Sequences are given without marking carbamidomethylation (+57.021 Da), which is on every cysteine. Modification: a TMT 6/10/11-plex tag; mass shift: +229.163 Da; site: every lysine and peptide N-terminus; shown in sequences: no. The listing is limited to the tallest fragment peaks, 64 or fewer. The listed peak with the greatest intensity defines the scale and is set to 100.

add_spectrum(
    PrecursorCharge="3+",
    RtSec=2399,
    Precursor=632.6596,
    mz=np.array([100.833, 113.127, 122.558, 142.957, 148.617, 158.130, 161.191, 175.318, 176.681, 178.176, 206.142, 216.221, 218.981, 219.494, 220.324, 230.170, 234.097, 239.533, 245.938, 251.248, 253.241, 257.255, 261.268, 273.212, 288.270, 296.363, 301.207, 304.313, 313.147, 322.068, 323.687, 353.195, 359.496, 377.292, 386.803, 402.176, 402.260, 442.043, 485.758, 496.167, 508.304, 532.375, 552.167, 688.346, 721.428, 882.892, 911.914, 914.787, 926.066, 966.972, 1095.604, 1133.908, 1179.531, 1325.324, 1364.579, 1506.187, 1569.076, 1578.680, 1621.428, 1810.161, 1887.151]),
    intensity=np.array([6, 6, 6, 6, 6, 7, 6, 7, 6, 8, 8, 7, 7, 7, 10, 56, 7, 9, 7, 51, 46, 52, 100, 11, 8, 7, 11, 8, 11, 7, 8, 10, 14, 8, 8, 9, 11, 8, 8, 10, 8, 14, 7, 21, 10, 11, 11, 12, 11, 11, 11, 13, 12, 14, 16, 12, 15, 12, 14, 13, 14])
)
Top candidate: ATGNDCGGTSVDKR [high]
Mods: only the fixed ones | Precursor error: -0.2 ppm | Share of listed intensity explained: 16% | Bond coverage: 4 of 13 | Taxon: Mytilus galloprovincialis | Neutral mass: 1894.957 Da | Order taken from the database: G3-D5, C6-D12, K13-R14
Peak identities:
m/z 230.170: tag ion
m/z 688.346: b(5)
m/z 1364.579: b(12)
m/z 532.375: y(2)
m/z 273.212: a(1)
m/z 301.207: b(1)
m/z 402.260: b(2)

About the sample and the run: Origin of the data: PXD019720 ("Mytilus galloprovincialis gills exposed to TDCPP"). This one is from Mytilus galloprovincialis. Sample details: run type: fraction series; material: gills; mixed conditions: control, solvent control (acetone) and TDCPP 10 µg/L at 7 and 28 days; extract: high pH reversed-phase peptide fraction; fraction: fraction 3. The digesting enzyme was trypsin. Instrument of acquisition: LTQ Orbitrap Elite.